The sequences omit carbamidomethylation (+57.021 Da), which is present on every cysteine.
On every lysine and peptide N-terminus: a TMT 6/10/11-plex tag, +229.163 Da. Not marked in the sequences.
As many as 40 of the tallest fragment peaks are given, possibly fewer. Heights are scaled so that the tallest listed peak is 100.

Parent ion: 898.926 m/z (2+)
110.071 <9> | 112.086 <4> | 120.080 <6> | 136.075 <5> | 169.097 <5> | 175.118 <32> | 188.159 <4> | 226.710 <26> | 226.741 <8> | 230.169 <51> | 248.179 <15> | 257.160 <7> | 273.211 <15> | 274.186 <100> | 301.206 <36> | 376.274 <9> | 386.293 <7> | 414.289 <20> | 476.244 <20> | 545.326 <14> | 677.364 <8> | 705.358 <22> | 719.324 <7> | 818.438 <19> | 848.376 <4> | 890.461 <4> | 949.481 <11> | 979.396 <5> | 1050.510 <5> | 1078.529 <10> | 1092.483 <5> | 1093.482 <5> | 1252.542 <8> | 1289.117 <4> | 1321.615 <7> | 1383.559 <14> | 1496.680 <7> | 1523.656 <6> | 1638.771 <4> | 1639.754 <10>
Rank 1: AIMCLMEQDSDVR (confidence 0.99)
Monoisotopic mass: 1795.8470 Da | Matched intensity: 80% | Bond coverage: 10 of 12 | Residues whose order the peaks leave open: Q8-D9, S10-D11
Fragment annotation:
mz,ion
274.186,y2
230.169,intact tag
301.206,b1
175.118,y1
705.358,b4
476.244,y4
414.289,b2
818.438,b5
273.211,a1
545.326,b3
1383.559,y11
949.481,b6
1078.529,b7
1252.542,y10
677.364,a4
719.324,y6
257.160,y2-NH3
1496.680,y12
386.293,a2
1321.615,b9
1523.656,b11
979.396,y8
1093.482,y9 iso1
1092.483,y9
848.376,y7
112.086,imm. R-NH3

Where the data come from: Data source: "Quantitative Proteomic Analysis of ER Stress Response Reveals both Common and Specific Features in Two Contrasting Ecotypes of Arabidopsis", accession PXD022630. The sample derives from Arabidopsis thaliana. Experimental condition: material: whole seedlings. The enzyme used for digestion was trypsin. Spectra were acquired by HCD fragmentation; the instrument was Q Exactive.